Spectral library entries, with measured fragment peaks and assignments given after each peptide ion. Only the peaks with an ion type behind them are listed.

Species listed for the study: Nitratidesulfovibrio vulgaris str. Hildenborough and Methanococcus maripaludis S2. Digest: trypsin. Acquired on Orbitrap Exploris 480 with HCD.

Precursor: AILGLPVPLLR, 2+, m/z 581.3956
157.134 18 a(2)
169.134 2 PV-CO internal
171.113 2 LG internal
175.120 3 y(1)
185.129 15 b(2)
197.129 3 PV internal
284.198 5 ILG internal
298.214 3 b(3)
310.213 2 LPV internal
327.241 6 a(4)
347.736 4 y(6)^2
355.236 22 b(4)
404.280 1 y(7)^2
423.300 2 VPLL internal
440.325 7 a(5)
468.321 2 b(5)
481.316 4 y(4)-NH3
498.342 12 y(4)
597.411 2 y(5)
677.440 2 y(6)-NH3
694.464 100 y(6)
807.550 5 y(7)
864.571 29 y(8)
977.656 17 y(9)
Match confidence: confident

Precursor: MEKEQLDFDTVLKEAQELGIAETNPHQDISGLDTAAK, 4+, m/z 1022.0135
129.103 100 y(1)-H2O
390.237 24 y(4)
518.231 28 b(4)
646.282 17 b(5)
676.848 42 y(13)^2
759.375 20 b(6)
762.398 22 y(8)
784.399 18 y(15)^2
874.398 22 b(7)
875.474 16 y(9)
884.435 32 y(17)^2
889.448 22 b(15)^2
940.967 17 y(18)^2
969.486 61 y(19)^2
990.510 20 y(10)
1017.517 17 prec-H2O^4
1017.757 39 prec-NH3^4
1018.007 60 b(17)^2
1026.032 41 y(20)^2
1090.542 23 y(21)^2
1109.559 16 y(31)^3
1118.560 20 y(11)
1154.589 17 y(22)^2
1232.950 20 y(34)^3
1254.634 21 y(24)^2
1318.665 17 y(25)^2
1352.684 17 y(13)
Match confidence: confident